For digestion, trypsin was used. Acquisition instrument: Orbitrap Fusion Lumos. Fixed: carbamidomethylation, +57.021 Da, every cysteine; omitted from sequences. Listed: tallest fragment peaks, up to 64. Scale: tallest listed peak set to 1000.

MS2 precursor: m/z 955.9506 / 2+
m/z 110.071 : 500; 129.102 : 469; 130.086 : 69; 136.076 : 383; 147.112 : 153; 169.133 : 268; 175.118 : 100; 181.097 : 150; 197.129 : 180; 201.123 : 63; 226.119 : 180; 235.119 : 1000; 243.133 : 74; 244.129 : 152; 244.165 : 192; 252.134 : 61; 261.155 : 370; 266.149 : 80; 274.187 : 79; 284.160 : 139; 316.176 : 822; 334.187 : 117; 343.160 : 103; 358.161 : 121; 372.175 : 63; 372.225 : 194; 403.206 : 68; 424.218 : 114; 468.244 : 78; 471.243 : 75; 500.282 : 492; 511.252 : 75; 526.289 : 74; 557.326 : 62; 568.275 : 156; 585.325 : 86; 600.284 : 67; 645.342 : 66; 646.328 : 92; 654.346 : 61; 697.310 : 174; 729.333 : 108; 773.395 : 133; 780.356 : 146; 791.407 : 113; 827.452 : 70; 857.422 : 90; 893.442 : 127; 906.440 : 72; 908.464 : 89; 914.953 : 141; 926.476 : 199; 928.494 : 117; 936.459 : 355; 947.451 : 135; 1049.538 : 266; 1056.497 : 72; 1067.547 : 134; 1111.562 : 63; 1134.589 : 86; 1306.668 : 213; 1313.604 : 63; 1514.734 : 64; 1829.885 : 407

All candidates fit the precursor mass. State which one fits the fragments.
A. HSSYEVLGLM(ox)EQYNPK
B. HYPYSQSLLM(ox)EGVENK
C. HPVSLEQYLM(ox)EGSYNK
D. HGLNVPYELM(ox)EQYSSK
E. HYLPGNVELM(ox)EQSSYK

HPVSLEQYLM(ox)EGSYNK, candidate C. Counting the matched b and y ions gives 3 for A, 2 for B, 10 for C, 1 for D and 1 for E.

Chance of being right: 99%
Fragment ions: y1 +K 147.112, y2 +N 261.155, y3 +Y 424.218, y4 +S 511.252, y5 +G 568.275, y6 +E 697.310, b2 +HP 235.119, b3 +V 334.187, b7 791.407, b9 +YL 1067.547, y1-H2O 129.102, y1-NH3 130.086, y2-NH3 244.129, y9-CH4SO 1056.497, y11-CH4SO 1313.604, y13-H2O(2+) 780.356, b3-H2O 316.176, b4-H2O 403.206, b6-H2O 645.342, b7-H2O 773.395, b8-H2O 936.459, b9-H2O 1049.538, PV-CO internal 169.133, PV internal 197.129, SL internal 201.123, LE internal 243.133, PVS-H2O internal 266.149, PVS internal 284.160, PVSLE internal 526.289, PVSLEQ internal 654.346, immonium H 110.071, immonium Y 136.076